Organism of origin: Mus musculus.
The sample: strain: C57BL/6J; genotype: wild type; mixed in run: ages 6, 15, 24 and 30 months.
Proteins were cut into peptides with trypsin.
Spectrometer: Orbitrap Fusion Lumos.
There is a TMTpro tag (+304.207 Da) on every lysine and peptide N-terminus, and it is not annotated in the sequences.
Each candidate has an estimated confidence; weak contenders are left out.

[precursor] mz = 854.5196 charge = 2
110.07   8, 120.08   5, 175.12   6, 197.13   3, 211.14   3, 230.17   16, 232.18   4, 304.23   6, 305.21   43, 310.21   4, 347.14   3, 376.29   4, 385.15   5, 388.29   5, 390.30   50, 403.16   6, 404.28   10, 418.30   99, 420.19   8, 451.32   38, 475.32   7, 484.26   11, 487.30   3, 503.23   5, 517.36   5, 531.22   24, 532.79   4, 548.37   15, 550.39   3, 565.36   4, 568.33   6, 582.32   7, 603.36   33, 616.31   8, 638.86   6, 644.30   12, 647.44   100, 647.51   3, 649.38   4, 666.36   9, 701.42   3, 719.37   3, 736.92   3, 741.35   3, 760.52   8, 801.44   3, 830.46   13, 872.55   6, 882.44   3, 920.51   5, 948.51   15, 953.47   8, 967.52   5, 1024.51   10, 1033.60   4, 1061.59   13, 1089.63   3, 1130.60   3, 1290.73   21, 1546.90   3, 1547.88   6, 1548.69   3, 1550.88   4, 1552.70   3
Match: IPSW(diox)QIPVK - 0.85
Modified residues: dioxidation on W4
Molecular formula: C68[13C]14H132N14[15N]4O20
Explained intensity: 62%
Backbone bonds with an ion: 5 of 8
Protein match: Peroxisomal membrane protein PEX14 (Pex14, Q9R0A0)
Organism: Mus musculus
Precursor neutral mass: 1707.025 Da
Fragment ions:
647.44: y3
418.30: b1
390.30: a1
305.21: intact tag
451.32: y1
531.22: internal PSW(diox)Q
1290.73: y8
948.51: b5
1061.59: b6
644.30: internal PSW(diox)QI
760.52: y4
403.16: internal PSW(diox)
920.51: a5
385.15: internal PSW(diox)-H2O
1033.60: a6
310.21: internal IPV
550.39: y2
197.13: internal PV
741.35: internal PSW(diox)QIP
347.14: internal W(diox)Q
211.14: internal IP
1089.63: y6-NH3